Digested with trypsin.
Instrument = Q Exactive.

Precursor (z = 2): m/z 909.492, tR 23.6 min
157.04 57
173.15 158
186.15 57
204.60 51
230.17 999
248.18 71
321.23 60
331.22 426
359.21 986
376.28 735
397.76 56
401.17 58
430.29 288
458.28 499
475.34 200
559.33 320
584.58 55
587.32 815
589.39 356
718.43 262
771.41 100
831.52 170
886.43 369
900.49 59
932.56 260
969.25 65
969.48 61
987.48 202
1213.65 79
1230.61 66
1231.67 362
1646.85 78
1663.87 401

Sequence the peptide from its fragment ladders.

With a charge of 2+, the precursor at m/z 909.492 amounts to 1816.969 Da as a neutral molecule.

For the y series, read from the C-terminus and start from water plus a proton (19.018):
y1 376.28: +357.26 = K(+229.16)
y2 475.34: +99.06 = V
y3 589.39: +114.05 = N
y4 718.43: +129.04 = E
y5 831.52: +113.09 = L/I
y6 932.56: +101.04 = T
y? 1231.67: +299.11 = a gap (residues unknown)
Delta (MH+ - last y): 586.31 = a gap (residues unknown)

Stepping through the b ions from the N-terminus, beginning from a proton (1.007):
b1 359.21: +358.20 = E with the terminal +229.16
b2 458.28: +99.07 = V
b3 587.32: +129.04 = E
b5 771.41: +184.09 = a gap, perhaps P + S
b6 886.43: +115.02 = D
b7 987.48: +101.05 = T

The steps fix [TMT6plex]-EVE{184.09}DTLENVK[TMT6plex], where a mass stands for residues that they leave open. Leu and Ile weigh the same, so both are written L.

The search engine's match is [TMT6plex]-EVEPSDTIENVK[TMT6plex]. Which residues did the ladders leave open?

PS accounts for the 184.09 gap (calc. 184.085).
Peptide mass: 1816.982 Da (calculated).

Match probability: 99%
Matched peaks: intact tag (230.17); a1 (331.22); b1 (359.21); y1 (376.28); int(PSDT) (401.17); a2 (430.29); b2 (458.28); y2 (475.34); a3 (559.33); b3 (587.32); y3 (589.39); y4 (718.43); b5 (771.41); y5 (831.52); b6 (886.43); precursor-H2O++ (900.49); y6 (932.56); b7-H2O (969.48); b7 (987.48); y9 (1231.67)